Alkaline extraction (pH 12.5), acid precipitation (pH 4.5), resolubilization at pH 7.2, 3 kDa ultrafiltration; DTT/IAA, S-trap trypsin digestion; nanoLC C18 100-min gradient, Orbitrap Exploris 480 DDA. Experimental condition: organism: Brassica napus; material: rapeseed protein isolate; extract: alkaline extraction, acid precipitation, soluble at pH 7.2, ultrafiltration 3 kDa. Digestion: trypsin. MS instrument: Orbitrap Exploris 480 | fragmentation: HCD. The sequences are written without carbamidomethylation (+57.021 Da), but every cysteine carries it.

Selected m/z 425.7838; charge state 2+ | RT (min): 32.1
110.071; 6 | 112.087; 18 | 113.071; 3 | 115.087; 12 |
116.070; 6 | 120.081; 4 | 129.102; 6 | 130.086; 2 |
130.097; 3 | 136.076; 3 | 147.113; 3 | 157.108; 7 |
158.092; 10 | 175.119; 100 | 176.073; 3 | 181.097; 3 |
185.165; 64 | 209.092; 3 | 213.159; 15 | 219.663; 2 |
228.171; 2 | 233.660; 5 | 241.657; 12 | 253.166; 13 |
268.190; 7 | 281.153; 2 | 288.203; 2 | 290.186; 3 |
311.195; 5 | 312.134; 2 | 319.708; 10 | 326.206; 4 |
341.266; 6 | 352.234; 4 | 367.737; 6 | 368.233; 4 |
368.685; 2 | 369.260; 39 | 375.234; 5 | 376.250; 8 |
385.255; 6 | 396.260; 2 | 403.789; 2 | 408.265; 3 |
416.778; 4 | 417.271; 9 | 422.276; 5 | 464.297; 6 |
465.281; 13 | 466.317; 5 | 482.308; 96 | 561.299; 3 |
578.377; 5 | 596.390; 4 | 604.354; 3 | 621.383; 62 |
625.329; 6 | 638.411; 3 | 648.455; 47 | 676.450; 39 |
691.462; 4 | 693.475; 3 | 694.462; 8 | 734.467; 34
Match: VIRPPLR
Estimated confidence: 99%
Chemical formula: C39H71N13O8
Matched intensity: 81%
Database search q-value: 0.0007
Peptide ends: one end was not made by the enzyme
Residues whose order the peaks leave open: none
Peak annotations: y1 = 175.119, y2 = 288.203, y3 = 385.255, y4 = 482.308, y4++ = 241.657, y5 = 638.411, y5++ = 319.708, y6++ = 376.250, b2 = 213.159, b3 = 369.260, b4 = 466.317, b4++ = 233.660, b6 = 676.450, y1-H2O = 157.108, y1-NH3 = 158.092, y3-NH3 = 368.233, y4-H2O = 464.297, y4-NH3 = 465.281, y5-NH3 = 621.383, y5-NH3++ = 311.195, y6-NH3 = 734.467, y6-NH3++ = 367.737, b3-NH3 = 352.234, a2 = 185.165, a3 = 341.266, a6 = 648.455, precursor-H2O++ = 416.778, precursor-NH3++ = 417.271, imm R-NH3 = 112.087